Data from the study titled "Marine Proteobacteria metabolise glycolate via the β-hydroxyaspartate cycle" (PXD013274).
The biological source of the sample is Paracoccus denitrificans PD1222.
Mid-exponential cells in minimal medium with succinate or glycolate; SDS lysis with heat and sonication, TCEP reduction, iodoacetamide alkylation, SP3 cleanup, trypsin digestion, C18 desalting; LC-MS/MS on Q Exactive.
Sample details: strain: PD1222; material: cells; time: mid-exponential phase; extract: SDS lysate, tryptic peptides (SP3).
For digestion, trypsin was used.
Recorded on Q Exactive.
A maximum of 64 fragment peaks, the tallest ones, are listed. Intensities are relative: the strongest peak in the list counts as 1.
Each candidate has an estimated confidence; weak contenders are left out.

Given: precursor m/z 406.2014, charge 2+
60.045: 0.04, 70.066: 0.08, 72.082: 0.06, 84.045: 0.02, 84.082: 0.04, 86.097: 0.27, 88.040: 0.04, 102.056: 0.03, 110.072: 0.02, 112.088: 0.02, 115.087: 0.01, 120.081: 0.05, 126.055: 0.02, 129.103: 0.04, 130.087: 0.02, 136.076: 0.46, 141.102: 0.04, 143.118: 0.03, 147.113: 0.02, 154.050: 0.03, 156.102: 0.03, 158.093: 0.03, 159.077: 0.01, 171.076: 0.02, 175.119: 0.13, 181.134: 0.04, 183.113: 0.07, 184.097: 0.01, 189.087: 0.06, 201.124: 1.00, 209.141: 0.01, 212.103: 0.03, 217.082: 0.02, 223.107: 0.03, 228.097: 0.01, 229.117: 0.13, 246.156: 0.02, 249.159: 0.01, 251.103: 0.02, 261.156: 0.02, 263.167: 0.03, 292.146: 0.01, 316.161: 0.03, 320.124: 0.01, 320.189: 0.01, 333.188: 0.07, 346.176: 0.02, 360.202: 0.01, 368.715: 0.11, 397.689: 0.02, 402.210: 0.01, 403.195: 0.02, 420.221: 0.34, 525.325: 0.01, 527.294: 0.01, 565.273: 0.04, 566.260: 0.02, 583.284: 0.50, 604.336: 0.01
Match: DLYSSAR
How sure: near certain
Modified residues: none
Theoretical neutral mass: 810.3872 Da
Mass error: +1.3 ppm
Explained intensity: 75%
Backbone bonds with an ion: 5 of 6
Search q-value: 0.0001
From protein: Polysaccharide export protein (Pden_1559, A1B2B5)
Protein positions: 241-247
Species: Paracoccus denitrificans
Peak labels: 60.045: imm. S | 86.097: imm. L/I | 88.040: a1 | 112.088: imm. R-17 | 136.076: imm. Y | 158.093: y1-17 | 159.077: internal-SA | 175.119: y1 | 201.124: a2 | 223.107: internal-YS-28 | 229.117: b2 | 246.156: y2 | 251.103: internal-YS | 292.146: y5^2 | 316.161: y3-17 | 333.188: y3 | 397.689: precursor-17^2 | 402.210: y4-18 | 403.195: y4-17 | 420.221: y4 | 565.273: y5-18 | 566.260: y5-17 | 583.284: y5